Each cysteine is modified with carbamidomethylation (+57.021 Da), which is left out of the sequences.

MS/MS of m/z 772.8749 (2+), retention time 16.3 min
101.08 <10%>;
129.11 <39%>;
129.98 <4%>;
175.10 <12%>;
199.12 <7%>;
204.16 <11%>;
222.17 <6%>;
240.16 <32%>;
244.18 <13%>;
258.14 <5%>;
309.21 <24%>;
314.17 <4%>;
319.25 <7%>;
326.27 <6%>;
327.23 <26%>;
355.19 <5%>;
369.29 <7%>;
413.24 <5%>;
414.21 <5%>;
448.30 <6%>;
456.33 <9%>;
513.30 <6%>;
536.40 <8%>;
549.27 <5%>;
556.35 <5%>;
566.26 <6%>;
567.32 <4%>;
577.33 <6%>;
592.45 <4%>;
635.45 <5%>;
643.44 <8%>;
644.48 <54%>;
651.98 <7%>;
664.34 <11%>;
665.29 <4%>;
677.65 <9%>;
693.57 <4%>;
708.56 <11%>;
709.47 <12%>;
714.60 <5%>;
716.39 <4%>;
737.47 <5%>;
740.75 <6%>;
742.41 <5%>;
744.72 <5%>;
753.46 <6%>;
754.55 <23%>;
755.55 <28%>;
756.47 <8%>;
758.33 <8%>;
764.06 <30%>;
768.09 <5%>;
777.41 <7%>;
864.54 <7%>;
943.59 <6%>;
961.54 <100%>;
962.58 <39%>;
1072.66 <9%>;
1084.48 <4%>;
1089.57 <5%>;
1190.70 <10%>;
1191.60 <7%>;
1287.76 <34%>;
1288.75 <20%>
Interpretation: EKPTQPSLSEEDGK - 99%
Calculated mass: 1543.7366 Da | Mass error: -0.9 ppm | Explained intensity: 63% | Bond coverage: 11 of 13 | Source protein: Kinesin motor domain-containing protein (TGME49_267370, S8EYX5) | Species: Toxoplasma gondii | Residues whose order the peaks leave open: P6-S7, G13-K14
Fragment ions: [(129.11, "y1-H2O+"), (204.16, "y2+"), (240.16, "b2-H2O+"), (258.14, "b2+"), (319.25, "y3+"), (327.23, "a3+"), (355.19, "b3+"), (448.30, "y4+"), (456.33, "b4+"), (536.40, "y10-H2O++"), (556.35, "a5+"), (566.26, "b5-H2O+"), (577.33, "y5+"), (644.48, "y12++"), (664.34, "y6+"), (665.29, "y6+ iso1"), (708.56, "y13++"), (764.06, "precursor-H2O++"), (777.41, "y7+"), (943.59, "y9-H2O+"), (961.54, "y9+"), (962.58, "y9+ iso1"), (1089.57, "y10+"), (1190.70, "y11+"), (1191.60, "y11+ iso1"), (1287.76, "y12+"), (1288.75, "y12+ iso1")]

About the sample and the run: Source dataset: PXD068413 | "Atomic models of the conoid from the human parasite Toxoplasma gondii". Taxonomy: Toxoplasma gondii. Protease: trypsin. The instrument used was Orbitrap Eclipse. The fragment scans are low resolution (about ±0.5 m/z).